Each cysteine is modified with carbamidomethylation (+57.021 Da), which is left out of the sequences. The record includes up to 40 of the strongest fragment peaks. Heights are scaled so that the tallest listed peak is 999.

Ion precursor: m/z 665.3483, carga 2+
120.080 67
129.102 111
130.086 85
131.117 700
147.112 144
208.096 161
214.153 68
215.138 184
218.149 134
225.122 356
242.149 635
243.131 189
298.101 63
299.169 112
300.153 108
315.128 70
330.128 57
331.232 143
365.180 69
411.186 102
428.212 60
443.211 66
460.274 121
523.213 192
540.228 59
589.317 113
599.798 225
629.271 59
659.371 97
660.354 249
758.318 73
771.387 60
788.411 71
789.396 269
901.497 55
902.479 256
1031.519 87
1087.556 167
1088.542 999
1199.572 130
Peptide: LQEIDDQVLEK
How sure: 60%
Neutral mass: 1328.682 Da
Peak labels: y(9) (1088.542), b(2) (242.149), b(2)-NH3 (225.122), y(10)-H2O^2 (599.798), y(1) (147.112), y(10)-NH3 (1199.572), y(1)-H2O (129.102), y(1)-NH3 (130.086), a(2) (214.153)
Another precursor seems to contribute: LQGELEAEQLAK/2 at m/z 664.86, with y(2) (218.149), b(3) (299.169), y(3) (331.232), b(4) (428.212), y(6) (659.371), y(7) (788.411), y(8) (901.497), y(10) (1087.556)

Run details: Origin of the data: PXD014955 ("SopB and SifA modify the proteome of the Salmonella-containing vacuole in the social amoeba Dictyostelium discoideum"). The study covers Dictyostelium discoideum and Salmonella enterica subsp. enterica serovar Typhimurium str. 14028S. Digestion enzyme: trypsin. Instrument = Q Exactive; fragmentation = HCD.